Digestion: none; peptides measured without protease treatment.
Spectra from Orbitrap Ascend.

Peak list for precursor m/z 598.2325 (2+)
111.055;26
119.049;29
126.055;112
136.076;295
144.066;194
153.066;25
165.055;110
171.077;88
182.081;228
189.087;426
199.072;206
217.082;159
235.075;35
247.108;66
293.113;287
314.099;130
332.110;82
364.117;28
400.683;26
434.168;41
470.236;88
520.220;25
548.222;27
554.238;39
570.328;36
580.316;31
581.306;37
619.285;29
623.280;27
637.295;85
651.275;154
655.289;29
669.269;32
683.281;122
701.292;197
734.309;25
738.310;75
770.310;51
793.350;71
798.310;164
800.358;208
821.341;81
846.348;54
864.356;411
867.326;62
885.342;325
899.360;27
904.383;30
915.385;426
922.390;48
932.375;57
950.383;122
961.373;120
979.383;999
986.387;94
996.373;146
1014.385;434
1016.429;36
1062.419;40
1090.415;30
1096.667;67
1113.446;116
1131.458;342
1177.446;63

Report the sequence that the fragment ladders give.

Charge 2+ and m/z 598.2325 put the neutral mass of the precursor at 1194.450 Da.

y series, read from the C-terminus, beginning at water plus a proton (19.018):
y1 182.081: +163.063 = Y
y(n) 701.292: +519.211 = a stretch of undetermined residues
y(n) 864.356: +163.064 = Y
y(n) 979.383: +115.027 = D
The whole peptide (MH+) lies 216.07 above the last y ion, matching a gap that may be C + L/I, or D + T, or E + S (this step gives no order)

Reading the b ions from the N-terminus, with a proton (1.007) as the start:
b2 217.082: +216.075 = a gap that may be C + L/I, or D + T, or E + S (this step gives no order)
b3 332.110: +115.028 = D
b5 651.275: +319.165 = a gap that may be R + Y (this step gives no order)
b6 738.310: +87.035 = S
b7 885.342: +147.032 = M(+15.99)
b8 1014.385: +129.043 = E
MH+ less water exceeds the last b ion by 163.06, corresponding to Y

Between the cleavages of b 651.275 and y 701.292, by the precursor mass: 156.10 = R

From these steps alone: [gap 216.075]DYRSM(+15.99)EY.

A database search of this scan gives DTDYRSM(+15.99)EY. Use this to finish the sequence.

DT accounts for the 216.075 gap (calc. 216.075).
Peptide mass: 1194.450 Da (calculated).

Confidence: very strong, 99%
Fragment annotation: imm. Y at 136.076, y1 at 182.081, a2 at 189.087, b2-H2O at 199.072, b2 at 217.082, internal SM(+15.99) at 235.075, y2-H2O at 293.113, b3-H2O at 314.099, b3 at 332.110, internal SM(+15.99)E at 364.117, b7-H2O(2+) at 434.168, internal RSM(+15.99)E at 520.220, internal YRSM(+15.99) at 554.238, a5 at 623.280, y5-CH4SO at 637.295, b5 at 651.275, y5-H2O at 683.281, y5 at 701.292, b6 at 738.310, y6-CH4SO at 800.358, b7-CH4SO at 821.341, y6-H2O at 846.348, y6 at 864.356, b7-H2O at 867.326, b7 at 885.342, y7-CH4SO at 915.385, b8-CH4SO at 950.383, y7-H2O at 961.373, y7 at 979.383, a8 at 986.387, b8-H2O at 996.373, b8 at 1014.385, y8-CH4SO at 1016.429, y8-H2O at 1062.419